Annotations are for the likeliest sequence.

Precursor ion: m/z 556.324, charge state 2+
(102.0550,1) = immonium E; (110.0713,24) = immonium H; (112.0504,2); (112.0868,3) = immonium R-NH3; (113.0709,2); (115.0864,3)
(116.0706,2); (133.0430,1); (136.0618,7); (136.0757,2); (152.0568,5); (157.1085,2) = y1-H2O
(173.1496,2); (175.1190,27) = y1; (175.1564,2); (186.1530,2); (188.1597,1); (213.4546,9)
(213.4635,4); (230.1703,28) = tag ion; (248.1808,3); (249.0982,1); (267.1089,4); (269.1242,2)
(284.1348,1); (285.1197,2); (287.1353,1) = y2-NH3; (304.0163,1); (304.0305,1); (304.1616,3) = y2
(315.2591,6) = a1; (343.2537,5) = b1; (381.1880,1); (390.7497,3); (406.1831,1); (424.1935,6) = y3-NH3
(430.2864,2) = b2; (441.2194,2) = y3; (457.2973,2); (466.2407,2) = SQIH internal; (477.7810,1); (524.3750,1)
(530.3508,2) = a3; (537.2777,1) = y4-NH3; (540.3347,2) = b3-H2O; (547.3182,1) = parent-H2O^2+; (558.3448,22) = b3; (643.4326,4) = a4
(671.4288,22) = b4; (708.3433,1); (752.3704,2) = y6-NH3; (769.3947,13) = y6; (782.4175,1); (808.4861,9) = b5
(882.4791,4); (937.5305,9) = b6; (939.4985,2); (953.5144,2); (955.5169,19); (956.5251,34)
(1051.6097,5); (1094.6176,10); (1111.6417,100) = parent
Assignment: (+229.16)-ISQIHER (high)
Mods: a TMT 6/10/11-plex tag on the N-terminus | Molecular formula: C45[13C]4H83N14[15N]O14 | Intensity explained: 67% | Bonds covered: 6 of 6 | Species: Homo sapiens | Observed mass: 1110.633 Da | Order not fixed by the main ion series: none

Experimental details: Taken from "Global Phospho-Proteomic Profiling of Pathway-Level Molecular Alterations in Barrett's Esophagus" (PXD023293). Sample: Homo sapiens. Experimental condition: material: esophageal biopsy; multiplexed: Barrett's esophagus, paired adjacent normal and non-Barrett's control biopsies. Peptides were generated by digestion with trypsin. Measurements were performed with Q Exactive HF-X as the instrument. The software merged each recognised isotope cluster into one peak at charge 1.